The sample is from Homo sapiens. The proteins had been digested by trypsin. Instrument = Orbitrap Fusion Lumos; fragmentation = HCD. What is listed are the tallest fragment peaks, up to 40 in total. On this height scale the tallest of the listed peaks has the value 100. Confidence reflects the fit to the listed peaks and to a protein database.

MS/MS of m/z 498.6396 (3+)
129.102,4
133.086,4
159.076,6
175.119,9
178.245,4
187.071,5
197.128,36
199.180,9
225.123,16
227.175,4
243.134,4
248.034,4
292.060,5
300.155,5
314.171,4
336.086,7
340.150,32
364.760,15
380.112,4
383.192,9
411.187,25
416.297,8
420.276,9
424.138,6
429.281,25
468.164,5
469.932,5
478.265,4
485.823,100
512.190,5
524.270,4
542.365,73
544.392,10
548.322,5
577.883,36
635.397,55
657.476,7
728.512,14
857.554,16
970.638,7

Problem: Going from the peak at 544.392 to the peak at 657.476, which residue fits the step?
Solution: Gap: 113.084 | Match: leucine or isoleucine (L/I) | Residue mass: 113.084

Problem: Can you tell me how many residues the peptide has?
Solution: Its length is 13 residues.

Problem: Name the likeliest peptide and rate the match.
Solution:
1. (pyro)-QLDALLEALKLKR | almost certain

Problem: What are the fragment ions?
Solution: y1 = 175.12, y3 = 416.30, y4 = 544.39, y5 = 657.48, y6 = 728.51, y6^2 = 364.76, y7 = 857.55, y7^2 = 429.28, y8 = 970.64, y8^2 = 485.82, y9^2 = 542.37, y10^2 = 577.88, y11^2 = 635.40, b2 = 225.12, b3 = 340.15, b4 = 411.19, b5 = 524.27, y7-H2O^2 = 420.28, a2 = 197.13, a4 = 383.19, int DA-CO = 159.08, int DA = 187.07, int LL-CO = 199.18, int LL = 227.18, int LE = 243.13, int LDA = 300.16, int LEA = 314.17

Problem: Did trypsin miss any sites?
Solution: Missed cleavage count: 2; located after K10 and K12.